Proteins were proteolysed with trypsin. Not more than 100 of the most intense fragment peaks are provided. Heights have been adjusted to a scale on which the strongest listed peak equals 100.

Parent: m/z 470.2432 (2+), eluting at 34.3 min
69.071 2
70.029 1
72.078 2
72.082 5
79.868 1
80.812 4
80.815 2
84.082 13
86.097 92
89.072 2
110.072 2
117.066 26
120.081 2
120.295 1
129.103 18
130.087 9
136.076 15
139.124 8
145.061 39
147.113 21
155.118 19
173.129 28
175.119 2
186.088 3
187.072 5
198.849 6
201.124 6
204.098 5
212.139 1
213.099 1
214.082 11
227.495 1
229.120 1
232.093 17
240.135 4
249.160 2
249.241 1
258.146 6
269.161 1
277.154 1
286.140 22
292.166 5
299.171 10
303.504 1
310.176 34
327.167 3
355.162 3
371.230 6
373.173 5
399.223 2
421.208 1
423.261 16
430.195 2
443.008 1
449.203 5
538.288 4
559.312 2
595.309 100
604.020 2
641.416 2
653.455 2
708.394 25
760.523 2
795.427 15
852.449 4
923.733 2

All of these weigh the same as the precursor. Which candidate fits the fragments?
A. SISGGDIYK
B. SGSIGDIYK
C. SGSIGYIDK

Chosen: B (SGSIGDIYK). b and y ions matched to peaks: 7 for A, 10 for B and 8 for C.

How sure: 0.99
Annotated peaks: 84.082 is imm(K-NH3), 86.097 is imm(L/I), 117.066 is a2, 129.103 is y1-H2O, 130.087 is y1-NH3, 136.076 is imm(Y), 145.061 is b2, 147.113 is y1, 173.129 is SI-CO internal, 201.124 is SI internal, 204.098 is a3, 214.082 is b3-H2O, 229.120 is DI internal, 232.093 is b3, 240.135 is GSI-H2O internal, 249.160 is IY-CO internal, 258.146 is GSI internal, 277.154 is IY internal, 286.140 is IGD internal, 292.166 is y2-H2O, 310.176 is y2, 327.167 is b4-H2O, 373.173 is SIGD internal, 399.223 is IGDI internal, 423.261 is y3, 449.203 is GDIY internal, 538.288 is y4, 595.309 is y5, 708.394 is y6, 795.427 is y7, 852.449 is y8